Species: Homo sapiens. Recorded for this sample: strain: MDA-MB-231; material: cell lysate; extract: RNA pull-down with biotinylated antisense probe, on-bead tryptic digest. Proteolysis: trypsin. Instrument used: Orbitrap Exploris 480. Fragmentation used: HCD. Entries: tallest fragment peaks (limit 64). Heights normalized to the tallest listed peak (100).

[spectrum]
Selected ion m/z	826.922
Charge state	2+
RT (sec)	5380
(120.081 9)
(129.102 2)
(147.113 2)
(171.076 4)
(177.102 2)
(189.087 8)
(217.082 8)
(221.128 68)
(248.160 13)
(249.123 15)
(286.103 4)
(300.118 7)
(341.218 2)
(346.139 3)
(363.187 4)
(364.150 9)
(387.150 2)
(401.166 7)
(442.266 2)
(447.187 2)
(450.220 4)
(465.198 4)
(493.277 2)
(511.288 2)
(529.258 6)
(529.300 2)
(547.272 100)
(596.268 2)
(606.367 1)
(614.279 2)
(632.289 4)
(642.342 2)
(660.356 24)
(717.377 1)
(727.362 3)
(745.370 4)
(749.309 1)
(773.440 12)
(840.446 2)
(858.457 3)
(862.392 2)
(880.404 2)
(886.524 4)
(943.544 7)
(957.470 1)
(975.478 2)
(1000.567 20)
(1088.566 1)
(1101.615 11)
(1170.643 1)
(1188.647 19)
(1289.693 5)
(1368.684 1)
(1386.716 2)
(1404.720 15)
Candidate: TFN[+0.9840]TSTGGLLLPSDTK
Certainty: secure, 99%
Other contenders: n/a
Molecular formula: C72H117N17O27; Theoretical neutral mass: 1651.8305 Da; Explained intensity: 91%; Bond coverage: 14 of 15; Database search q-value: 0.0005; Protein: X-ray repair cross-complementing protein 6 (XRCC6, P12956); Residues: 302-317; Observed mass: 1651.829 Da; Stretches of unproven order: T1-F2
Identified fragments: 120.081 = imm F | 129.102 = y1-H2O+ | 147.113 = y1+ | 171.076 = int(TS-H2O) | 189.087 = int(TS) | 217.082 = int(N[+0.9840]T) | 221.128 = a2+ | 248.160 = y2+ | 249.123 = b2+ | 300.118 = int(PSD) | 341.218 = int(GGLL) | 346.139 = b3-H2O+ | 363.187 = y3+ | 364.150 = b3+ | 401.166 = int(PSDT) | 447.187 = b4-H2O+ | 450.220 = y4+ | 465.198 = b4+ | 529.258 = y5-H2O+ | 547.272 = y5+ | 642.342 = y6-H2O+ | 660.356 = y6+ | 749.309 = b8-H2O+ | 773.440 = y7+ | 862.392 = b9-H2O+ | 880.404 = b9+ | 886.524 = y8+ | 943.544 = y9+ | 975.478 = b10-H2O+ | 1000.567 = y10+ | 1088.566 = b11-H2O+ | 1101.615 = y11+ | 1170.643 = y12-H2O+ | 1188.647 = y12+ | 1289.693 = y13+ | 1386.716 = y14-H2O+ | 1404.720 = y14+